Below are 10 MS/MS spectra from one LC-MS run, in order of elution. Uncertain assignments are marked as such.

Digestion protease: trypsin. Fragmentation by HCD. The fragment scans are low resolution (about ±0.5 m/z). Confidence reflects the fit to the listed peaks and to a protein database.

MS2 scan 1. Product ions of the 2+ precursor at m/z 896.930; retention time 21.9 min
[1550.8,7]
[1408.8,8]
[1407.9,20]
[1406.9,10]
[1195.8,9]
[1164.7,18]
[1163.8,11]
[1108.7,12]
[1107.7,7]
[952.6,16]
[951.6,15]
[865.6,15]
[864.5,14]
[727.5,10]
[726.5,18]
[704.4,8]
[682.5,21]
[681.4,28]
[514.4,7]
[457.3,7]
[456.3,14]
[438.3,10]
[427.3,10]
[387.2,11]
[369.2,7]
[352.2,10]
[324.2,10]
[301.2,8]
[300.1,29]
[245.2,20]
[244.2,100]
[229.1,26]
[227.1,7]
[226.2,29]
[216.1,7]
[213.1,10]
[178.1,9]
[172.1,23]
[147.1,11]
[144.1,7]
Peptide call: [+57.0215]-GGGASPDSPNSKPQPDPK
Conf.: moderate
Peak identities:
ion	m/z
y2	244.2
y2-H2O	226.2
b4	300.1
y6	681.4
b3	229.1
b2	172.1
y4	456.3
y1	147.1
b5	387.2
y13	1406.9
y4-H2O	438.3
a2	144.1
b5-H2O	369.2
y10	1107.7

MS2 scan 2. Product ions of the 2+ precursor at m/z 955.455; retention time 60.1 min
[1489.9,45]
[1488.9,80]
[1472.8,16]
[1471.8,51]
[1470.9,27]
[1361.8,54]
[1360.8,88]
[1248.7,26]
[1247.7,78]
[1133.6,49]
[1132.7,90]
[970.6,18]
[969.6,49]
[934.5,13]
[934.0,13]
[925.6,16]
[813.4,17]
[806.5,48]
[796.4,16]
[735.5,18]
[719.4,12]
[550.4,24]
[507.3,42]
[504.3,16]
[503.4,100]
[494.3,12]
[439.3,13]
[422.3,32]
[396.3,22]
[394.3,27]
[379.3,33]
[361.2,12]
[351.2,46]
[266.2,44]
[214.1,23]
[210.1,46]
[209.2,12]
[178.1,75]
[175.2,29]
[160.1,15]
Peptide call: [+43.0058]-LGAHQLDYYSTDTQVR
Conf.: high
Elemental formula: C82H124N24O29; Calculated mass: 1908.8966 Da; Bond coverage: 11 of 15; Order not shown by the fragments: L1-G2, T11-D12, T13-V15
Peak identities:
ion	m/z
y4	503.4
y9	1132.7
y11	1360.8
y12	1488.9
y10	1247.7
y11 iso1	1361.8
y8	969.6
y9 iso1	1133.6
y7	806.5
y12 iso1	1489.9
b4	422.3
y1	175.2
a4	394.3
y12-H2O	1470.9
y10 iso1	1248.7
b5	550.4
b2	214.1
y8 iso1	970.6
y13++	813.4
y4 iso1	504.3
y6	719.4

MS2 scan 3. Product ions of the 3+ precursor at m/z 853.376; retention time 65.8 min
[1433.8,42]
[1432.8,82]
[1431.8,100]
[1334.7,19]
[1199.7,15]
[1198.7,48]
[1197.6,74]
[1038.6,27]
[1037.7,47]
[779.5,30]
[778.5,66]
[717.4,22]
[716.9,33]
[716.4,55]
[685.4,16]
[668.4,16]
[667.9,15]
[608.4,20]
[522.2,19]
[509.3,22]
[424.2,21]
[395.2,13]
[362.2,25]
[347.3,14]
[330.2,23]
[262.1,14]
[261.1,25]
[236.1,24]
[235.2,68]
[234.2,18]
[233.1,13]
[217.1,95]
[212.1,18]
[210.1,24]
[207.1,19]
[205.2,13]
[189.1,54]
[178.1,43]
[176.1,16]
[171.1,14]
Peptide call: SEIC[+57.0215]TMEYIPHC[+57.0215]GSDGIVYGNR
Conf.: moderate
Other candidates: SEIC[+57.0215]TMEYLPHC[+57.0215]GSDGIVYGNR (very low)
The I/L forms fit the peaks equally well.
Peak identities (first sequence):
ion	m/z
y13	1431.8
b2	217.1
y13 iso1	1432.8
y11	1197.6
y7	778.5
y13++	716.4
a2	189.1
y11 iso1	1198.7
y10	1037.7
y7 iso1	779.5
y10 iso1	1038.6
b3	330.2
y4	509.3
y5	608.4
y12	1334.7
y12++	667.9

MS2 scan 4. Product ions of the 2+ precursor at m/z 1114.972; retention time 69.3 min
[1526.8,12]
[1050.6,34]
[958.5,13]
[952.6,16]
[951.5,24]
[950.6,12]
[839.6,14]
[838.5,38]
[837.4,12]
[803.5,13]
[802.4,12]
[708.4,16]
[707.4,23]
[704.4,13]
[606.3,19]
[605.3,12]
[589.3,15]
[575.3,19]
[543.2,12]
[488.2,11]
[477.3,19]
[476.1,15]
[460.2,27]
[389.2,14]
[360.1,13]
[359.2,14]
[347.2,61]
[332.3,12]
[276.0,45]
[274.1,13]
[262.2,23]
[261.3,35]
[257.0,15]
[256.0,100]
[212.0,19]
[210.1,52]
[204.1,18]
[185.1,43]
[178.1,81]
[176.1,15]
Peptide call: DC[+57.0215]ALDEDTC[+57.0215]VVIMTETN[+0.9840]NK
Conf.: low
Other candidates: DC[+57.0215]ALDEDTC[+57.0215]VVIMTETNN[+0.9840]K (low)
Positional isomers that this scan does not fully resolve.
Peak identities (first sequence):
ion	m/z
b3	347.2
b2	276.0
y7	838.5
y2	261.3
y9	1050.6
b4	460.2
y8	951.5
y6	707.4
b5	575.3
y5	606.3
y4	477.3
y8 iso1	952.6
y5-NH3	589.3
y3-NH3	359.2
y7 iso1	839.6
b6	704.4
b7-NH3	802.4

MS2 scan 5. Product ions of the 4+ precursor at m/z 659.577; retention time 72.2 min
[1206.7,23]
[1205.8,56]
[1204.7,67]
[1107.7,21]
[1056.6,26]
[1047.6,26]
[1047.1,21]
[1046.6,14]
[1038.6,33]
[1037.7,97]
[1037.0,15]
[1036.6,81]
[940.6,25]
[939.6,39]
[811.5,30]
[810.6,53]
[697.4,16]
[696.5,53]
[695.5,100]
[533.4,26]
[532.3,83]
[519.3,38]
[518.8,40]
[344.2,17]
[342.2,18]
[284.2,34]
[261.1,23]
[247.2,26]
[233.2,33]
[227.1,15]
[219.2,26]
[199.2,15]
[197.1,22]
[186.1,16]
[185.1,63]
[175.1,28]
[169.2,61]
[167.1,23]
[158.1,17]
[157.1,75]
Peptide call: SPVFLYEDH[+57.0215]TGKPAPEDYPLFR
Conf.: low
Other candidates: SPVFLYE[+57.0215]DHTGKPAPEDYPLFR (very low); SPVFLYED[+57.0215]HTGKPAPEDYPLFR (very low); SPVFLYEDHTGK[+57.0215]PAPEDYPLFR (very low)
Positional isomers that this scan does not fully resolve.
Peak identities (first sequence):
ion	m/z
y5	695.5
y4	532.3
y8	1036.6
a2	157.1
y10	1204.7
b2	185.1
y10 iso1	1205.8
y5 iso1	696.5
y6	810.6
y8++	518.8
y7	939.6
b3	284.2
y6 iso1	811.5
y1	175.1
y4 iso1	533.4
y7 iso1	940.6
b2-H2O	167.1
y9	1107.7
y17++	1046.6

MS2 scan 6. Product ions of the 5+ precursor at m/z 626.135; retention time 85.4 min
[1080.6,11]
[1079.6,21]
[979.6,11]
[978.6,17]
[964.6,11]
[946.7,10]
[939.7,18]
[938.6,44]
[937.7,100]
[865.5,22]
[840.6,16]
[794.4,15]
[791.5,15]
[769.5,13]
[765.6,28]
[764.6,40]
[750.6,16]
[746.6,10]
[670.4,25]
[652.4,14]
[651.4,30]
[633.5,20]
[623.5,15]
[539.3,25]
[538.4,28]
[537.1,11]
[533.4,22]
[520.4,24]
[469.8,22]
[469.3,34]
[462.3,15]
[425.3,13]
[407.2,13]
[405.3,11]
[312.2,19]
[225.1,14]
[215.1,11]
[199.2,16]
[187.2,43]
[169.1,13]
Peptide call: LLSHSLLVTLAC[+57.0215]H[+57.0215]LPNDFTPAVHASLDK
Conf.: very low
Other candidates: LLSHSLLVTLAC[+57.0215]HLPND[+57.0215]FTPAVHASLDK (very low)
Positional isomers that this scan does not fully resolve.
Peak identities (first sequence):
ion	m/z
y9	937.7
y9 iso1	938.6
b7	764.6
y9++	469.3
b6	651.4
b5	538.4
y6	670.4
b5-H2O	520.4
y5	533.4
b6-H2O	633.5
a2	199.2
y8	840.6
y4	462.3
a6	623.5
y7	769.5
b9	964.6
b9-H2O	946.7
b7-H2O	746.6

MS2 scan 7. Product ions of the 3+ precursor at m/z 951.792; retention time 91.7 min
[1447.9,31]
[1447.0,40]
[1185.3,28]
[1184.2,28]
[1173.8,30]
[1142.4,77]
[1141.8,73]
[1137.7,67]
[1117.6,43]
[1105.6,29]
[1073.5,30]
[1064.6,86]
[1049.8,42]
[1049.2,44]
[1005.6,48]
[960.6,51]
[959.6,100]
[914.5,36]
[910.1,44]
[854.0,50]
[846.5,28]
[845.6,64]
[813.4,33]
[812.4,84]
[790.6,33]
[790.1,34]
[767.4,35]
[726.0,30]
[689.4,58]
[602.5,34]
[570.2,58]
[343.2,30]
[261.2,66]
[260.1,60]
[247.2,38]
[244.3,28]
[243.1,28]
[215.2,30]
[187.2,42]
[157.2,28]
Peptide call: [+57.0215]-GPDQDIEFIYTAPSSAVC[+57.0215]GVSLDIGGK
Conf.: very low
Peak identities:
ion	m/z
b8	959.6
b7	812.4
y3	261.2
y9	845.6
y7	689.4
b5	570.2
b8 iso1	960.6
y10	1005.6
b21-H2O++	1117.6
y15	1447.0
y6	602.5
b7 iso1	813.4
y15 iso1	1447.9
y9 iso1	846.5
y3-NH3	244.3
y3-H2O	243.1

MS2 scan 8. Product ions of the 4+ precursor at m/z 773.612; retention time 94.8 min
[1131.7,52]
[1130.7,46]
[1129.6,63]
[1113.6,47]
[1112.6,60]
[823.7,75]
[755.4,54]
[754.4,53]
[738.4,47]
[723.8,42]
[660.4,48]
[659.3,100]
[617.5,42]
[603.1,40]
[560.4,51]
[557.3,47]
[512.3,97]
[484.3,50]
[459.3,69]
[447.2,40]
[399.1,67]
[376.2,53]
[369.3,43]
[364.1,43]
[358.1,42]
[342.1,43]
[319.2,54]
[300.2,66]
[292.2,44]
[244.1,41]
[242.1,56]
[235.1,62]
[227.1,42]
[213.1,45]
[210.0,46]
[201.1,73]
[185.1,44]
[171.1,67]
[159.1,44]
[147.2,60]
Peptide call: not identified

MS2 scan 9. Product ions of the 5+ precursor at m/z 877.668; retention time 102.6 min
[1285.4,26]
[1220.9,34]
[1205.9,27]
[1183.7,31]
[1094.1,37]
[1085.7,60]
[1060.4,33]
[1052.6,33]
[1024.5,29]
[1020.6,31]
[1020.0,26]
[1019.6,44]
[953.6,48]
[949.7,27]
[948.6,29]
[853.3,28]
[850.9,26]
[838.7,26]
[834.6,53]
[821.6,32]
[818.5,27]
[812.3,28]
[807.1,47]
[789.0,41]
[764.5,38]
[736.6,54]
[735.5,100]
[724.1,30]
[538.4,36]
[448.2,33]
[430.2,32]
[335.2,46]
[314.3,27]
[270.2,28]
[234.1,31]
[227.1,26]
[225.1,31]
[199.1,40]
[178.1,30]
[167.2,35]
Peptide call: LLSHSLLVTLAC[+57.0215]H[+57.0215]HPSDFTPAVHASLDKFLANVSTVLTSK
Conf.: very low
Other candidates: LLSHSLLVTLAC[+57.0215]HH[+57.0215]PSDFTPAVHASLDKFLANVSTVLTSK (very low)
Positional isomers that this scan does not fully resolve.
Peak identities (first sequence):
ion	m/z
y7	735.5
y7 iso1	736.6
y8	834.6
y3	335.2
y10	1019.6
a2	199.1
b7	764.5
b19++	1094.1
b5	538.4
y4	448.2
y2	234.1
y9	948.6
b3	314.3
y15++	818.5
b2	227.1

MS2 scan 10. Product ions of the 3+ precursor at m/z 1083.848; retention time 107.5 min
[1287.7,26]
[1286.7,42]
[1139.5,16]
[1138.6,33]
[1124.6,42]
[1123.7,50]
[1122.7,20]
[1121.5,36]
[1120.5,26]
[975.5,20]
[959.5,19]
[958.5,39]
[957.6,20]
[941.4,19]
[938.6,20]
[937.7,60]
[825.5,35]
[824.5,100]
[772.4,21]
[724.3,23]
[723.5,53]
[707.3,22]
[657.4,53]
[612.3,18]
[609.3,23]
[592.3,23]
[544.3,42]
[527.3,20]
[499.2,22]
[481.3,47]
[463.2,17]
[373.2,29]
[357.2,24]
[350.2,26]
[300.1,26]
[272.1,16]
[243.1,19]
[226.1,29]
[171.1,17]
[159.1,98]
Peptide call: no confident match